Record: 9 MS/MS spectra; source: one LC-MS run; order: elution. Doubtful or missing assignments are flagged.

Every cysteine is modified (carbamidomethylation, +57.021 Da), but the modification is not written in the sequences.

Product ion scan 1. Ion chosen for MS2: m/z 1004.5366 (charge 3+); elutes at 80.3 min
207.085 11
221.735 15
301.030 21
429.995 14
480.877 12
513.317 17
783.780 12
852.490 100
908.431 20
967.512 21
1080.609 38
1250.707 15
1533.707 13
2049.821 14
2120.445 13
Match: AVPVKDHEAMPLSQGTVAVLDPLEAPLGR selected as M+1 60%
Annotation:
852.490: y_8
1080.609: y_10
967.512: y_9
513.317: y_5
1250.707: y_12

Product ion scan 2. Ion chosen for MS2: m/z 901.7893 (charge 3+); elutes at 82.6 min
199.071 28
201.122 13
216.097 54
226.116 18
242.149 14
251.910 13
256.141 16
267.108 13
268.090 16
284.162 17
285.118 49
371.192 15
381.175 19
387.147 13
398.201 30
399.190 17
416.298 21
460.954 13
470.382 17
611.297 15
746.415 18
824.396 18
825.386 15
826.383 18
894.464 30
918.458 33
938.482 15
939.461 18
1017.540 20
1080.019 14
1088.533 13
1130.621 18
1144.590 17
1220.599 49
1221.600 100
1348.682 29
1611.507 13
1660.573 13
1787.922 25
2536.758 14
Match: NTSIIQEEPQTLSMLVGDSAGDRIK selected as M+1 90%
PTMs: none | Share of listed intensity explained: 43%
Annotation:
216.097: b_2
285.118: b_3-H2O
918.458: y_9
894.464: y_17²⁺
398.201: b_4-H2O
1348.682: y_13
199.071: b_2-NH3
1787.922: y_17
416.298: y_3
746.415: y_7
226.116: int. PQ
371.192: int. IQE
242.149: int. IQ
201.122: int. SI
387.147: int. QEE

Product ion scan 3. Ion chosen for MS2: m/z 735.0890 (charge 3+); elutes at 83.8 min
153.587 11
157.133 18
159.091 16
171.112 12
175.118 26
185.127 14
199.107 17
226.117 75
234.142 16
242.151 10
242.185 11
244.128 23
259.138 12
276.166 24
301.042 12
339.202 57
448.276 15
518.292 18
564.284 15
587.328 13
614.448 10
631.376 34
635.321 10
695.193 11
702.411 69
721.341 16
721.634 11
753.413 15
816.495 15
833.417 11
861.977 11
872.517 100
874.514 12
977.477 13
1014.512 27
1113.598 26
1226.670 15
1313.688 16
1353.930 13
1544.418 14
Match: LKPSHLEALNNLGLALLETR selected as M+1 90%
PTMs: none | Share of listed intensity explained: 34%
Annotation:
872.517: y_8
702.411: y_6
631.376: y_5
175.118: y_1
276.166: y_2
518.292: y_4
259.138: y_2-NH3
242.185: b_2

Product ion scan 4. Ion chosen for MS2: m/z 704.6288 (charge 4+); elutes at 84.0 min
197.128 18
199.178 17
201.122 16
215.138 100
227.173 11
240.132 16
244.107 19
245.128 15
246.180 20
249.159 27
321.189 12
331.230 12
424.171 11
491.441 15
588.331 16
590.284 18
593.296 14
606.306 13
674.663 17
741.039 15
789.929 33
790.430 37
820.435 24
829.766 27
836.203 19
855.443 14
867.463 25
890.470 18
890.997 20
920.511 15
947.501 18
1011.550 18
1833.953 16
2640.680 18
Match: TLLYTAEKDTVAVLIRGDHEVNEVK selected as M+2 90%
PTMs: none | Share of listed intensity explained: 39%
Annotation:
215.138: b_2
790.430: y_14²⁺ iso1
789.929: y_14²⁺
246.180: y_2
197.128: b_2-H2O
947.501: y_17²⁺
1011.550: y_18²⁺
588.331: y_5
920.511: b_8

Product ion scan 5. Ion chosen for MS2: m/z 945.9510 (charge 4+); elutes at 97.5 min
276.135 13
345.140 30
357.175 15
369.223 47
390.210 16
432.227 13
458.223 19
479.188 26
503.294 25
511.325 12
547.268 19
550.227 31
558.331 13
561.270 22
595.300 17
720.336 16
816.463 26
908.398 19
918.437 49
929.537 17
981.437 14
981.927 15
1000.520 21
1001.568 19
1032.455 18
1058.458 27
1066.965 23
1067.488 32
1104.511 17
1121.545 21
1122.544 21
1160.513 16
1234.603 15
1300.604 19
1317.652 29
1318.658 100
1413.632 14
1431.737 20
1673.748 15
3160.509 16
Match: VQKFDNAGNFIILWGNFGAANAN[Deamidated]FHNPTGIACDGK selected as M+1 40% / VQKFDNAGNFIILWGNFGAAN[Deamidated]ANFHNPTGIACDGK selected as M+1 40% / VQKFDNAGNFIILWGN[Deamidated]FGAANANFHNPTGIACDGK selected as M+1 10% / VQKFDNAGNFIILWGNFGAANANFHN[Deamidated]PTGIACDGK selected as M+1 5%
Annotation for the first candidate:
918.437: y_9
1067.488: y_21²⁺
550.227: y_5
1058.458: y_21-H2O²⁺
479.188: y_4
503.294: b_4
561.270: b_10²⁺
1122.544: b_10 iso1
1121.545: b_10
908.398: y_18²⁺
1104.511: b_10-NH3
1160.513: y_22²⁺
720.336: y_7
981.927: y_19²⁺
1234.603: b_11
1413.632: y_13-H2O
276.135: int. FGA

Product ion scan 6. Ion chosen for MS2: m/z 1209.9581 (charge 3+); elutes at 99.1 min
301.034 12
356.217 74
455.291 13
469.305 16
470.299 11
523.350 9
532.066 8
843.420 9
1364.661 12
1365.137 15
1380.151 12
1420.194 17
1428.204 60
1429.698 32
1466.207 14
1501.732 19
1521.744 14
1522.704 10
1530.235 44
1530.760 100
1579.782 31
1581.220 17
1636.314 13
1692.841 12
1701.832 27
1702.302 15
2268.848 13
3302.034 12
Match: LLELVGFPAIIRPSFTMGGTGGNIAYNREEFEK selected as M+1 60%
Annotation:
356.217: b_3
1428.204: y_26²⁺
1530.235: y_28²⁺
1579.782: y_29²⁺
1501.732: y_27²⁺
469.305: b_4
1521.744: y_28-NH3²⁺
1636.314: y_30²⁺

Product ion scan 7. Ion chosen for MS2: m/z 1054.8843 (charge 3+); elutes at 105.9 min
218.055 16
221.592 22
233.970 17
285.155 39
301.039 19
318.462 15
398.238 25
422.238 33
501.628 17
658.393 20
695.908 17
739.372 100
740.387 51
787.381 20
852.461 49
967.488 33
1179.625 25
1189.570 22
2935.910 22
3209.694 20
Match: AVNLFLVSTSDPVLSQFYLVDLPGYGFAK selected as M+2 45% / AVNLFLVSTSDPVLSQ[Deamidated]FYLVDLPGYGFAK selected as M+1 45%
The 1 Da shift has two readings: isotope or deamidation.
Annotation for the first candidate:
739.372: y_7
852.461: y_8
285.155: b_3
422.238: y_4
967.488: y_9
1179.625: y_11
398.238: b_4
658.393: b_6

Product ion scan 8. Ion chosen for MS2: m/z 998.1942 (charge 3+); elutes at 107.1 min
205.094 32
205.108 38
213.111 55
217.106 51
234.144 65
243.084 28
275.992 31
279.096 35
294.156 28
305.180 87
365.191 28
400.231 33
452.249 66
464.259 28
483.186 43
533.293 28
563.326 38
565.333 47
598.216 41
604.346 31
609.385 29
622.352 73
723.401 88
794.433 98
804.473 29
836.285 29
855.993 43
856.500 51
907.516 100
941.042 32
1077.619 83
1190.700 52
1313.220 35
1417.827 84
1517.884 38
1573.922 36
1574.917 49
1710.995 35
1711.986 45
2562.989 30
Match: FGYDDSLDVVGIHGVGGILGILATGLFASK selected as M+1 99%
PTMs: none | Share of listed intensity explained: 73%
Annotation:
907.516: y_9
794.433: y_8
723.401: y_7
305.180: y_3
1417.827: y_15
1077.619: y_11
622.352: y_6
452.249: y_4
234.144: y_2
1190.700: y_12
856.500: y_18²⁺ iso1
1574.917: y_17 iso1
565.333: y_5
1711.986: y_18 iso1
855.993: y_18²⁺
483.186: b_4
598.216: b_5
1573.922: y_17
279.096: int. YD
1710.995: y_18
941.042: y_20²⁺
205.094: b_2
604.346: y_6-H2O
365.191: int. GIHG
294.156: int. HGV

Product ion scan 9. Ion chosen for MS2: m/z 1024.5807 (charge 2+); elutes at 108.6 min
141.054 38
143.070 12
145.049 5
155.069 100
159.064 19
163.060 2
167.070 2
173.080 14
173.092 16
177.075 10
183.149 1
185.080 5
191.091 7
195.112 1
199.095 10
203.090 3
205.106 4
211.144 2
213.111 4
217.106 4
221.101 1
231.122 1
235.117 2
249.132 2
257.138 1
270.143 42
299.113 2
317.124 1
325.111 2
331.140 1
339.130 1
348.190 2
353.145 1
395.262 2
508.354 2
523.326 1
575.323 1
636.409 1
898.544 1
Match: ALYVGAPLLAIGTYLM[Oxidation]LPPG selected as M+2 50% / PIALLQQIEAGKPGTREAR 15%
More than one peptide fits the precursor and some of the fragments.
Annotation for the first candidate:
270.143: y_3
173.092: y_2
348.190: b_3
575.323: b_6
898.544: b_9

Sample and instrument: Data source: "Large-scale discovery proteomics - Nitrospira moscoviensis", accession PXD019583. The sample was prepared from Nitrospira moscoviensis. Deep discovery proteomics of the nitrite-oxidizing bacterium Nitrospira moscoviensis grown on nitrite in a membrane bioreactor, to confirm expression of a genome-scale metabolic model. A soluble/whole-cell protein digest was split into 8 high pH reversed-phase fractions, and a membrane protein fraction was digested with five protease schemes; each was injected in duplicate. The sample: run type: fraction series; strain: M-1; genome: NZ_CP011801.1; material: cells; medium: NOB mineral salts medium with nitrite; setting: membrane bioreactor, steady state; extract: soluble protein fraction, high pH reversed-phase fractionated; fraction: high pH fraction 8. Protease used: trypsin. The peptides were measured on Q Exactive.